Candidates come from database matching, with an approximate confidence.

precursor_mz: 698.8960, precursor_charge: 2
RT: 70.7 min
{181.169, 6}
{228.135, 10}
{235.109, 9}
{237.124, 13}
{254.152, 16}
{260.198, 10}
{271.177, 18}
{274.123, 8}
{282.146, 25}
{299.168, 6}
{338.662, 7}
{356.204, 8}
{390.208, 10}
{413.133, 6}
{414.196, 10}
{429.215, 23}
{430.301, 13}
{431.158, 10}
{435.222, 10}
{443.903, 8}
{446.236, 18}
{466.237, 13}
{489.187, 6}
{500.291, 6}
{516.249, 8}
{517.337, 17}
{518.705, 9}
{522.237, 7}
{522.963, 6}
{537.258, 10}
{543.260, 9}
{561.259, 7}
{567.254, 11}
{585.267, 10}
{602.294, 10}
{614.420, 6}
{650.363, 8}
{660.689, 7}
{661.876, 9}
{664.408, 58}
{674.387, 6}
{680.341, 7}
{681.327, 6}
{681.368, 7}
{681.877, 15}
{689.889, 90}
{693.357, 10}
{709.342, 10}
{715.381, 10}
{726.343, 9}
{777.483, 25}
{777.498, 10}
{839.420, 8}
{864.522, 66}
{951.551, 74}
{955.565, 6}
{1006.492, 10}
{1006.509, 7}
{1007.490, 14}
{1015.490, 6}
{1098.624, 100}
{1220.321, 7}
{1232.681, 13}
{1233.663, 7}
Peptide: (cam)-QLFSSLFSGILK 55%
Neutral mass: 1395.777 Da
Labelled peaks:
{181.169, 6} (none)
{228.135, 10} (none)
{235.109, 9} (internal FS)
{237.124, 13} (none)
{254.152, 16} (none)
{260.198, 10} (y2)
{271.177, 18} (a2)
{274.123, 8} (none)
{282.146, 25} (b2-NH3)
{299.168, 6} (b2)
{338.662, 7} (none)
{356.204, 8} (none)
{390.208, 10} (none)
{413.133, 6} (none)
{414.196, 10} (none)
{429.215, 23} (b3-NH3)
{430.301, 13} (y4)
{431.158, 10} (none)
{435.222, 10} (internal LFSS)
{443.903, 8} (none)
{446.236, 18} (b3)
{466.237, 13} (none)
{489.187, 6} (none)
{500.291, 6} (none)
{516.249, 8} (b4-NH3)
{517.337, 17} (y5)
{518.705, 9} (none)
{522.237, 7} (none)
{522.963, 6} (none)
{537.258, 10} (none)
{543.260, 9} (none)
{561.259, 7} (none)
{567.254, 11} (none)
{585.267, 10} (none)
{602.294, 10} (b5-H2O)
{614.420, 6} (none)
{650.363, 8} (none)
{660.689, 7} (none)
{661.876, 9} (none)
{664.408, 58} (y6)
{674.387, 6} (none)
{680.341, 7} (none)
{681.327, 6} (none)
{681.368, 7} (none)
{681.877, 15} (none)
{689.889, 90} (precursor-H2O(2+))
{693.357, 10} (none)
{709.342, 10} (none)
{715.381, 10} (b6-H2O)
{726.343, 9} (none)
{777.483, 25} (y7)
{777.498, 10} (none)
{839.420, 8} (none)
{864.522, 66} (y8)
{951.551, 74} (y9)
{955.565, 6} (none)
{1006.492, 10} (b9-H2O)
{1006.509, 7} (none)
{1007.490, 14} (b9-NH3)
{1015.490, 6} (none)
{1098.624, 100} (y10)
{1220.321, 7} (none)
{1232.681, 13} (b11-H2O)
{1233.663, 7} (b11-NH3)

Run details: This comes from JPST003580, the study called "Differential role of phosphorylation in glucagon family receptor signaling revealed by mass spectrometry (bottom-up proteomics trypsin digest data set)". Species of origin: Homo sapiens. Recorded for this sample: strain: FreeStyle 293-F; material: cells; treatment: glucagon (1-29); dose: 1 µM; time: 10 min. Digestion enzyme: trypsin.